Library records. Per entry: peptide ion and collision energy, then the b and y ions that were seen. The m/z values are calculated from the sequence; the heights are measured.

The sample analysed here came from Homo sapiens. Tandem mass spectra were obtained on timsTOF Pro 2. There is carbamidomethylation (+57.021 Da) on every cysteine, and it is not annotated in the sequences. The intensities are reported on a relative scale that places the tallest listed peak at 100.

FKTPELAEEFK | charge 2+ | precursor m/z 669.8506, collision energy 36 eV
276.171 100 b_2
294.181 38 y_2
377.218 73 b_3
552.266 73 y_4
623.304 59 y_5
716.398 48 b_6
736.388 31 y_6
787.435 22 b_7
865.430 26 y_7
916.477 33 b_8
962.483 83 y_8
1045.520 21 b_9
1063.531 65 y_9

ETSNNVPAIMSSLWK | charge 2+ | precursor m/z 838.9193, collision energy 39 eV
533.308 100 y_4
546.215 66 b_5
620.340 48 y_5
645.284 27 b_6
751.381 33 y_6
1032.555 54 y_9

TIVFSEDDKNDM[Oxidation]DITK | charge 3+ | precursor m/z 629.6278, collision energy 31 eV
215.139 66 b_2
248.160 47 y_2
314.207 60 b_3
461.276 9 b_4
476.271 44 y_4
575.275 41 b_10^2
623.307 38 y_5
713.804 61 y_12^2
763.819 54 b_13^2
787.338 72 y_13^2
836.872 100 y_14^2
852.377 38 y_7
1426.600 13 y_12

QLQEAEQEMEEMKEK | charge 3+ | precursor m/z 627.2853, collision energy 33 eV
276.155 51 y_2
370.208 34 b_3
404.250 40 y_3
499.251 44 b_4
527.233 64 y_8^2
535.291 89 y_4
570.288 23 b_5
655.784 68 y_10^2
664.333 56 y_5
699.331 20 b_6
755.824 41 y_12^2
793.376 49 y_6
819.853 100 y_13^2
827.389 43 b_7
924.417 43 y_7
956.432 19 b_8
1053.459 48 y_8
1310.560 11 y_10

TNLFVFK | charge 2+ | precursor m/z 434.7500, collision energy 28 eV
216.098 48 b_2
294.181 65 y_2
329.182 22 b_3
393.250 32 y_3
476.250 28 b_4
540.318 100 y_4
653.402 35 y_5
722.387 22 b_6
767.445 26 y_6

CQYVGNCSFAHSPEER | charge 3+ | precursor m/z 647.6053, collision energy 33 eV
289.096 47 b_2
304.162 47 y_2
413.196 35 y_7^2
452.160 55 b_3
530.246 47 y_9^2
530.257 30 y_4
551.228 37 b_4
617.289 48 y_5
695.794 100 y_12^2
745.328 52 y_13^2
754.348 50 y_6
825.385 53 y_7
826.860 59 y_14^2
972.453 24 y_8
1116.424 36 b_9

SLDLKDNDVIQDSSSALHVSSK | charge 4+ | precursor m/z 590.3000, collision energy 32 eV
316.150 48 b_3
321.177 52 y_3
414.732 57 y_8^2
420.245 33 y_4
451.217 68 b_8^2
501.764 49 y_10^2
557.293 46 b_10^2
557.304 56 y_5
557.329 41 b_5
559.278 100 y_11^2
623.307 100 y_12^2
670.388 50 y_6
672.356 18 b_6
679.849 45 y_13^2
741.425 40 y_7
828.457 32 y_8
901.426 62 b_8
901.432 23 y_17^2
901.444 37 b_17^2
915.489 47 y_9
1000.495 36 b_9
1002.521 29 y_10
1113.579 21 b_10
1117.548 31 y_11